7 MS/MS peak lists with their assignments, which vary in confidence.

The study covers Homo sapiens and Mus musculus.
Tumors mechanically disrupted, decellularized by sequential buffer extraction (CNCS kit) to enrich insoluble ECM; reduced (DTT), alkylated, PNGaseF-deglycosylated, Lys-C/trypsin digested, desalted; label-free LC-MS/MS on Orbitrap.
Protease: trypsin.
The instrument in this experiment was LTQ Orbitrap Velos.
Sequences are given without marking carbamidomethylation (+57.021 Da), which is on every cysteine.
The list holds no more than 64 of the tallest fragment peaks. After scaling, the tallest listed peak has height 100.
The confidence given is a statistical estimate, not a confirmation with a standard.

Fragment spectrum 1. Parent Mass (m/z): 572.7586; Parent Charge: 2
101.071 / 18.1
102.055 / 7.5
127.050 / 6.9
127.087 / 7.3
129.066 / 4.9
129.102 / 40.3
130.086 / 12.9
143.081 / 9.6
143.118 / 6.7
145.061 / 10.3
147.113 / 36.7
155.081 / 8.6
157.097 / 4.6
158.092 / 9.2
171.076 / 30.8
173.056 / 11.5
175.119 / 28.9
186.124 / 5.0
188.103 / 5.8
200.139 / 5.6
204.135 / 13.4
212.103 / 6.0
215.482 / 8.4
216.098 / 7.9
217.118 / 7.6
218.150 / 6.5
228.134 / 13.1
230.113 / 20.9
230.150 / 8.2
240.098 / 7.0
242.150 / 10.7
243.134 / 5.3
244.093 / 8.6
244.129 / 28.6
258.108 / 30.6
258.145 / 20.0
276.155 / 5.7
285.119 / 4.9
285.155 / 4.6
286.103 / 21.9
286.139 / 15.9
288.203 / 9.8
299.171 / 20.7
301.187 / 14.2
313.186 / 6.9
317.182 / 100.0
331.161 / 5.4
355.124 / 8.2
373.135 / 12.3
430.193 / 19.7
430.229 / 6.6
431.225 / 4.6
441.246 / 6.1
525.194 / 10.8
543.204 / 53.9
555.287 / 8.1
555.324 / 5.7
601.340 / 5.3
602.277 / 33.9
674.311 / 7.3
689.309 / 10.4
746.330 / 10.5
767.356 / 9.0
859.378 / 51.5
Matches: {"DGIP(ox)GSP(ox)GDP(ox)GK": "75%", "another sequence or form": "25%"}
Assigned peaks: y1-H2O+ 129.10, y1-NH3+ 130.09, a2+ 145.06, y1+ 147.11, b2+ 173.06, y2-H2O+ 186.12, y2+ 204.14, int P(ox)GS-H2O 240.10, int P(ox)GS 258.11, a3+ 258.15, int P(ox)GD 286.10, b3+ 286.14, y3-H2O+ 299.17, y3+ 317.18, int SP(ox)GD 373.14, y9++ 430.19, int P(ox)GSP(ox)GD 543.20, y6+ 602.28, y7+ 689.31, y8+ 746.33, y9+ 859.38

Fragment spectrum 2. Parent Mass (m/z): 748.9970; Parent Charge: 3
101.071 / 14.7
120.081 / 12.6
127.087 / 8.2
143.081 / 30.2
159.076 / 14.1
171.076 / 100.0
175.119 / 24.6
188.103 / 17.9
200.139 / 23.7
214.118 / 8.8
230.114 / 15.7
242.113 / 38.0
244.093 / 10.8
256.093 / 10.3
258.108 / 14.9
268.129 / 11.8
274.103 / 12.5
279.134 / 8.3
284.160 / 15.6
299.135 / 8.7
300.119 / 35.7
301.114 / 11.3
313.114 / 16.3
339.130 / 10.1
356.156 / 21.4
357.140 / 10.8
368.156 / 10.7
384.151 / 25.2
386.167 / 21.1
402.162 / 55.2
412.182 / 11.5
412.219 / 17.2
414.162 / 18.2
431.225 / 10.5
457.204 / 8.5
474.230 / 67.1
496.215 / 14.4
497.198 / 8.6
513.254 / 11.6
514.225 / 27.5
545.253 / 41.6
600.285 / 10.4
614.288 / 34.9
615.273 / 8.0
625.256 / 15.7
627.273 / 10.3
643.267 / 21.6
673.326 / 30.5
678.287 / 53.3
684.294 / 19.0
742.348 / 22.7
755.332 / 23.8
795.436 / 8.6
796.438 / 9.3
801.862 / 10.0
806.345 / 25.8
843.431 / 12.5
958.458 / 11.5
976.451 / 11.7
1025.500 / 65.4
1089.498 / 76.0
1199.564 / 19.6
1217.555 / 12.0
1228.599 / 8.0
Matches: {"GDTGAP(ox)GAP(ox)GSQGAP(ox)GLQGM(ox)P(ox)GER": "40%", "another sequence or form": "60%"}
Assigned peaks: immonium Q 101.07, y1+ 175.12, int TGA 230.11, int GAP(ox) 242.11, b3-H2O+ 256.09, int P(ox)GS 258.11, b3+ 274.10, int P(ox)GL 284.16, int GAP(ox)G 299.14, int P(ox)GE 300.12, b4-H2O+ 313.11, b5-H2O+ 384.15, int P(ox)GSQ 386.17, b5+ 402.16, int P(ox)GAP(ox)G 412.18, int P(ox)GLQ 412.22, y4-NH3+ 457.20, y4+ 474.23, b6-H2O+ 497.20, y10-CH4SO++ 513.25, int P(ox)GSQGA 514.23, y10++ 545.25, y6-CH4SO+ 614.29, a8+ 615.27, b8-H2O+ 625.26, b8+ 643.27, y6+ 678.29, y7-CH4SO+ 742.35, y16++ 801.86, y7+ 806.35, y9+ 976.45, y10-CH4SO+ 1025.50, y10+ 1089.50, y12+ 1217.56

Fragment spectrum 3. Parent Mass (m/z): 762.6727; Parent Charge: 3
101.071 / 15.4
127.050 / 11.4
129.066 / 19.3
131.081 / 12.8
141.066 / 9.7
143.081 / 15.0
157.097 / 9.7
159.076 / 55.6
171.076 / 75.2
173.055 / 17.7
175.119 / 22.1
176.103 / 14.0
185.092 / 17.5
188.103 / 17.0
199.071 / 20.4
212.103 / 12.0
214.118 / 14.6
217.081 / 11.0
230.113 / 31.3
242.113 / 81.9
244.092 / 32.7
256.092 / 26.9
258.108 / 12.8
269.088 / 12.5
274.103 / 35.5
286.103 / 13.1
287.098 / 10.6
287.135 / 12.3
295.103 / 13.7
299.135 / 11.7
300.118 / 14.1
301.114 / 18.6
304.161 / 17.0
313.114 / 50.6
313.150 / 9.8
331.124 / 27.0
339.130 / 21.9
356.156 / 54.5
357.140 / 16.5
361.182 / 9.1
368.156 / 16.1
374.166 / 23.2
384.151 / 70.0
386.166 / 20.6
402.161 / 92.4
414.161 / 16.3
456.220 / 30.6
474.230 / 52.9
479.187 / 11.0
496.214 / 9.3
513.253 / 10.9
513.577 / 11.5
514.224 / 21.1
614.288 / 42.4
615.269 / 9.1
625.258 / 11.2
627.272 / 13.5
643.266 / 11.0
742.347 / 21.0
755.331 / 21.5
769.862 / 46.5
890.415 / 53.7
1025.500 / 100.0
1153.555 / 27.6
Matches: {"GSP(ox)GP(ox)SGTP(ox)GDTGPP(ox)GLQGMP(ox)GER": "15%", "GSP(ox)GPSGTP(ox)GDTGP(ox)P(ox)GLQGMP(ox)GER": "5%", "GSP(ox)GPSGTP(ox)GDTGPP(ox)GLQGM(ox)P(ox)GER": "5%", "another sequence or form": "75%"}
The site of the modification is ambiguous.
Assigned peaks (first sequence): immonium Q 101.07, b2-H2O+ 127.05, y1+ 175.12, a3+ 230.11, b3+ 258.11, y2-NH3+ 287.14, y2+ 304.16, y3+ 361.18, y4-H2O+ 456.22, y4+ 474.23, y12++ 614.29

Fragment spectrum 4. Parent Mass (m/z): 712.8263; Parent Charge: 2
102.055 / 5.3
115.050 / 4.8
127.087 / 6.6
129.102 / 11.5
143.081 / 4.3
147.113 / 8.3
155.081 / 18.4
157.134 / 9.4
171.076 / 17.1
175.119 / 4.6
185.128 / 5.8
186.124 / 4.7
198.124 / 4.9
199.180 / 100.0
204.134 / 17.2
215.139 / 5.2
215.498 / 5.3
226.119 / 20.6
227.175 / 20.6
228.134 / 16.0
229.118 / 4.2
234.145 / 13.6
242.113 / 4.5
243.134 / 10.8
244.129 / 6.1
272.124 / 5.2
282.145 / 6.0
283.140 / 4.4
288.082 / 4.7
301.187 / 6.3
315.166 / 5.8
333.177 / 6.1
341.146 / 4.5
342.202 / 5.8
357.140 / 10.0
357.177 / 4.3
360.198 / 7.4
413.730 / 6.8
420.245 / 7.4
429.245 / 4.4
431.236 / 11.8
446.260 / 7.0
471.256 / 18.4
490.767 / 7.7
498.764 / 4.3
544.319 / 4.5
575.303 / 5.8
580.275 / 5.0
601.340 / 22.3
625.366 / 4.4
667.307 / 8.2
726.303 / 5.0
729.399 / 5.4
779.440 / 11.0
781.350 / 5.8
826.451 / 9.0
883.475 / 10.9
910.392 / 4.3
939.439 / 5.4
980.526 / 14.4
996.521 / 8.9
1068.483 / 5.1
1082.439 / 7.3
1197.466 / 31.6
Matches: {"LIDGDENSCSVSK selected as M+1": "99%"}
Modified residues: only the fixed ones; Calculated monoisotopic mass: 1422.6297 Da; Intensity explained: 37%; Cleavages seen: 9 of 12; Stretches of unproven order: G4-D5, S10-V11
Assigned peaks: immonium E 102.06, y1-H2O+ 129.10, y1+ 147.11, a2+ 199.18, b2+ 227.18, y2+ 234.15, int DGD 288.08, b3+ 342.20, y4+ 420.25, y5+ 580.28, y6+ 667.31, y7+ 781.35, y8+ 910.39, y10+ 1082.44, y11+ 1197.47

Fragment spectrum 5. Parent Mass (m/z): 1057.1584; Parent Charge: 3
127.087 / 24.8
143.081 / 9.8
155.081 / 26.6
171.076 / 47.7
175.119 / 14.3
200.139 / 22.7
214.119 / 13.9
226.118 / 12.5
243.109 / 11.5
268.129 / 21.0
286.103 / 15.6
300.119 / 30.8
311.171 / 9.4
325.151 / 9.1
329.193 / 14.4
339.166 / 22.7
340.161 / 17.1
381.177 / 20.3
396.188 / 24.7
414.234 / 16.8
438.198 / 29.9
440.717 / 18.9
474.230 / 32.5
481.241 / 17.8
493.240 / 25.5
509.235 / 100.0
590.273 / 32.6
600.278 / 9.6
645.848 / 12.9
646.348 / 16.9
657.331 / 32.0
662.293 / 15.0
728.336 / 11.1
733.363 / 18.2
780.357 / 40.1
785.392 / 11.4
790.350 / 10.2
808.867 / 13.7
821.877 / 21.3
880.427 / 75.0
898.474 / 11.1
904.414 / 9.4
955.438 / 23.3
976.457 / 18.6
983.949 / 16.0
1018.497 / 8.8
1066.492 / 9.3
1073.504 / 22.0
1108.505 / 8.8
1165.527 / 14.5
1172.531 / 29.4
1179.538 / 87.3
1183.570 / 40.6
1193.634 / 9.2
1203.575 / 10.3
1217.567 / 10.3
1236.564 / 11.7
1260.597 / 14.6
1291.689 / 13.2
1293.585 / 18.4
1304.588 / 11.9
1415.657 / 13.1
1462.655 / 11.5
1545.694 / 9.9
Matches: {"GGAGPP(ox)GPEGGKGPAGPP(ox)GPP(ox)GASGSP(ox)GLQGMP(ox)GER": "30%", "another sequence or form": "70%"}
Assigned peaks: y1+ 175.12, int AGP 226.12, b4+ 243.11, int GPP(ox) 268.13, int P(ox)GE 300.12, int GPP(ox)G 325.15, int AGPP(ox) 339.17, b5+ 340.16, int P(ox)GPP(ox) 381.18, int P(ox)GPP(ox)G 438.20, y4+ 474.23, int PAGPP(ox)G 493.24, b13-H2O++ 509.24, y12-H2O++ 600.28, y6+ 662.29, y7+ 790.35, y17++ 821.88, y20++ 955.44, y21++ 983.95, y10+ 1073.50, b15+ 1203.58, y12+ 1217.57, b16+ 1260.60, y13+ 1304.59, y31++ 1415.66, y16+ 1545.69

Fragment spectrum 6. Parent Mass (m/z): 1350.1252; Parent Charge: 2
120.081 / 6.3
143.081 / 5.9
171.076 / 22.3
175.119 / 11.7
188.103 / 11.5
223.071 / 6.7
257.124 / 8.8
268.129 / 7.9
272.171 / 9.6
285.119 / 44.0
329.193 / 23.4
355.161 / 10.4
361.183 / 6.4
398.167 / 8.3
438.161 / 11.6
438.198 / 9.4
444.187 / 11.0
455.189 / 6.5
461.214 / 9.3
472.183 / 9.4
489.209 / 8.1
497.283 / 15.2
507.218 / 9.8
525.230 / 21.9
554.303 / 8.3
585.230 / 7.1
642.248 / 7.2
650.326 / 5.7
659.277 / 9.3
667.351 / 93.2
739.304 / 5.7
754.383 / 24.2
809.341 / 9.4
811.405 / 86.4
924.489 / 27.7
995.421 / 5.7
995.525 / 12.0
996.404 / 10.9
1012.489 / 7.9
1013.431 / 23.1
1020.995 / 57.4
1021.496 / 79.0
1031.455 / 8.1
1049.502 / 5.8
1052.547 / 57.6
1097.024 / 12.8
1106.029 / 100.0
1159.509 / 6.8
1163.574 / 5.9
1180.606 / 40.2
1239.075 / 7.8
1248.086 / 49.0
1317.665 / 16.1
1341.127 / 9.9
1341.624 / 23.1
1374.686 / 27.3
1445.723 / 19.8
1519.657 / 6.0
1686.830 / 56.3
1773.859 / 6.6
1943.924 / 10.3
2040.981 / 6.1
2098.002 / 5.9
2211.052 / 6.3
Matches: {"GFP(ox)GNP(ox)GPP(ox)GSP(ox)GAAGHQGAIGSP(ox)GPAGPR": "70%", "another sequence or form": "30%"}
Assigned peaks: immonium F 120.08, int AA 143.08, int P(ox)G 171.08, y1+ 175.12, int QGA 257.12, int P(ox)GP 268.13, y2+ 272.17, int P(ox)GN 285.12, y3+ 329.19, int PP(ox)GS 355.16, int P(ox)GNP(ox) 398.17, int P(ox)GPP(ox)G 438.20, int P(ox)GNP(ox)G 455.19, a5+ 461.21, b5-NH3+ 472.18, b5+ 489.21, y5+ 497.28, int P(ox)GPP(ox)GS 525.23, y6+ 554.30, b6-NH3+ 585.23, b7-NH3+ 642.25, y7-NH3+ 650.33, b7+ 659.28, y7+ 667.35, b8-NH3+ 739.30, y8+ 754.38, y9+ 811.41, y10+ 924.49, b11-H2O+ 995.42, y11+ 995.53, b11-NH3+ 996.40, y23-NH3++ 1012.49, b11+ 1013.43, y23++ 1021.00, y23++ isotope 1021.50, y24++ 1049.50, y12+ 1052.55, y25-H2O++ 1097.02, y25++ 1106.03, y13-NH3+ 1163.57, y13+ 1180.61, y28-H2O++ 1239.08, y28++ 1248.09, y14+ 1317.67, parent-H2O++ 1341.13, parent-NH3++ 1341.62, y15+ 1374.69, y16+ 1445.72, b17+ 1519.66, y19+ 1686.83, y20+ 1773.86, y22+ 1943.92, y23+ 2040.98, y24+ 2098.00, y25+ 2211.05

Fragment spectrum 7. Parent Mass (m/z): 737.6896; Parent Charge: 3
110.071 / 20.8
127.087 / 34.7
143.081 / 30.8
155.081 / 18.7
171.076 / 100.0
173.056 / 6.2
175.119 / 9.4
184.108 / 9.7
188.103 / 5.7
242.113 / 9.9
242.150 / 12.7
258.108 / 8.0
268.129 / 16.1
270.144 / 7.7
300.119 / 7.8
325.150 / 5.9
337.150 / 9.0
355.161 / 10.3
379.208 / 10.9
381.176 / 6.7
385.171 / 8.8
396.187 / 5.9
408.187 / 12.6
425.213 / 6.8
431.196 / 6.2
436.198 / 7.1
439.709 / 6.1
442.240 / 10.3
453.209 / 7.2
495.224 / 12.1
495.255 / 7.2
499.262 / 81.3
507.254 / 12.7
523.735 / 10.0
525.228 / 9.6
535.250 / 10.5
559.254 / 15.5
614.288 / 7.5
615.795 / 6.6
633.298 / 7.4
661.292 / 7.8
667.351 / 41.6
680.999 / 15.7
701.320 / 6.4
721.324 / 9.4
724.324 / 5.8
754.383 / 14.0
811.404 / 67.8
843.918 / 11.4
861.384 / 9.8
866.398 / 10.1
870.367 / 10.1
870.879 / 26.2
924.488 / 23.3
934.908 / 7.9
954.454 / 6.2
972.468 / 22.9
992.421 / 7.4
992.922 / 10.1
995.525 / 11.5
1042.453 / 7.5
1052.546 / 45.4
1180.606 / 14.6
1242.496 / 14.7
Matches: {"GPPGESGAAGPTGPIGSRGPSGPPGP": "60%", "another sequence or form": "40%"}
Assigned peaks: a2+ 127.09, b2+ 155.08, y3+ 270.14, b6+ 525.23, y15++ 667.35, b9+ 724.32